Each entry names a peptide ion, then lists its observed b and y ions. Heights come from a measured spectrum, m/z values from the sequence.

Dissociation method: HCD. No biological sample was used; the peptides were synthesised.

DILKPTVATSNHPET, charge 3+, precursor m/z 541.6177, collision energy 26
#1 785.34 Th, 100 = y7
#2 767.47 Th, 82 = b7
#3 684.29 Th, 75 = y6
#4 697.87 Th, 58 = y13(2+)
#5 668.40 Th, 55 = b6
#6 229.12 Th, 46 = b2
#7 856.38 Th, 45 = y8
#8 838.50 Th, 28 = b8
#9 393.17 Th, 27 = y7(2+)
#10 346.16 Th, 26 = y3
#11 597.26 Th, 21 = y5
#12 577.28 Th, 20 = y11(2+)
#13 428.69 Th, 19 = y8(2+)
#14 120.07 Th, 17 = y1
#15 752.39 Th, 15 = b14(2+)
#16 1153.55 Th, 15 = y11
#17 641.33 Th, 13 = y12(2+)
#18 342.20 Th, 11 = b3
#19 419.76 Th, 10 = b8(2+)
#20 470.28 Th, 9 = b9(2+)
#21 483.22 Th, 8 = y4
#22 334.70 Th, 4 = b6(2+)
#23 342.65 Th, 4 = y6(2+)
#24 639.35 Th, 3 = b12(2+)
#25 384.24 Th, 3 = b7(2+)
#26 939.55 Th, 2 = b9
#27 955.45 Th, 2 = y9
#28 242.11 Th, 2 = y4(2+)
#29 249.11 Th, 1 = y2

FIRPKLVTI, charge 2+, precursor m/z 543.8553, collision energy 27
#1 854.56 Th, 100 = b7
#2 233.15 Th, 99 = y2
#3 478.31 Th, 47 = b8(2+)
#4 413.78 Th, 42 = y7(2+)
#5 427.78 Th, 41 = b7(2+)
#6 755.49 Th, 34 = b6
#7 417.26 Th, 23 = b3
#8 826.55 Th, 22 = y7
#9 642.41 Th, 16 = b5
#10 378.25 Th, 8 = b6(2+)
#11 132.10 Th, 8 = y1
#12 955.61 Th, 6 = b8
#13 261.16 Th, 5 = b2
#14 670.45 Th, 5 = y6
#15 332.22 Th, 5 = y3
#16 470.32 Th, 2 = y8(2+)

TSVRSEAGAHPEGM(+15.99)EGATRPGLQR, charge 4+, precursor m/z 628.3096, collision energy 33
#1 757.87 Th, 100 = y14(2+)
#2 505.58 Th, 74 = y14(3+)
#3 859.43 Th, 65 = b9
#4 498.75 Th, 56 = b10(2+)
#5 996.49 Th, 27 = b10
#6 478.28 Th, 23 = y9(2+)
#7 644.82 Th, 19 = y12(2+)
#8 570.34 Th, 15 = y5
#9 551.27 Th, 14 = y15(3+)
#10 175.12 Th, 11 = y1
#11 709.35 Th, 9 = y13(2+)
#12 660.33 Th, 8 = b6
#13 617.64 Th, 7 = y18(3+)
#14 611.79 Th, 7 = b12(2+)
#15 647.63 Th, 6 = b19(3+)
#16 788.39 Th, 6 = b8
#17 779.37 Th, 5 = b23(3+)
#18 542.80 Th, 5 = y10(2+)
#19 640.30 Th, 4 = b13(2+)
#20 736.69 Th, 4 = b22(3+)
#21 778.34 Th, 4 = b15(2+)
#22 285.67 Th, 3 = y5(2+)
#23 731.37 Th, 3 = b7
#24 689.66 Th, 3 = y20(3+)
#25 713.82 Th, 3 = b14(2+)
#26 547.27 Th, 2 = b11(2+)
#27 842.37 Th, 2 = b17(2+)
#28 430.22 Th, 2 = b9(2+)
#29 430.22 Th, 2 = y12(3+)
#30 616.31 Th, 2 = y11(2+)
#31 806.85 Th, 2 = b16(2+)
#32 189.09 Th, 2 = b2
#33 593.96 Th, 2 = y17(3+)
#34 394.70 Th, 2 = b8(2+)
#35 444.26 Th, 1 = b4
#36 363.72 Th, 1 = y6(2+)